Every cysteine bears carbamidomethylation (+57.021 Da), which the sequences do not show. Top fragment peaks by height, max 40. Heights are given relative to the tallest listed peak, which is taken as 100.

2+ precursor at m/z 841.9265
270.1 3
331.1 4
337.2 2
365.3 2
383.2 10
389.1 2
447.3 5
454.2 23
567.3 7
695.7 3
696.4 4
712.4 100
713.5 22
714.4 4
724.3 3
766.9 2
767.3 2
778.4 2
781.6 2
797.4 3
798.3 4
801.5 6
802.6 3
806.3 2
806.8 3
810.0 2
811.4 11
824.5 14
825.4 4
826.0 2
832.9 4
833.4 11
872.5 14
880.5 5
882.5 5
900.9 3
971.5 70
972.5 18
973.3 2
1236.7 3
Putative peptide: VLCEGLEAVPPASANR
ID confidence: 90%
Lower-ranked matches: none in contention
Modifications: only the fixed ones | Formula: C71H119N21O24S | Monoisotopic mass: 1681.8458 Da | Matched intensity: 66% | From protein: tRNA-binding domain-containing protein (AB1Y20_011108, A0AB34ILP3) | Protein positions: 163-178 | Organism: Prymnesium parvum
What each peak is: 712.4 y7 | 971.5 b9 | 713.5 y7 M+1 | 972.5 b9 M+1 | 872.5 b8 | 811.4 y8 | 801.5 b7 | 882.5 y9 | 447.3 y4 | 802.6 b7 M+1 | 1236.7 b12

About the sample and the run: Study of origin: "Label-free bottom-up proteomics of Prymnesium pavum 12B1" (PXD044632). The sample was sourced from Prymnesium parvum. Recorded for this sample: strain: 12B1; material: lyophilized cell pellet; extract: tryptic peptides (urea/SDS lysate). Protease: trypsin. Tandem mass spectra were obtained on Orbitrap Fusion by means of CID fragmentation. Expect fragment mass errors of up to 0.5 m/z.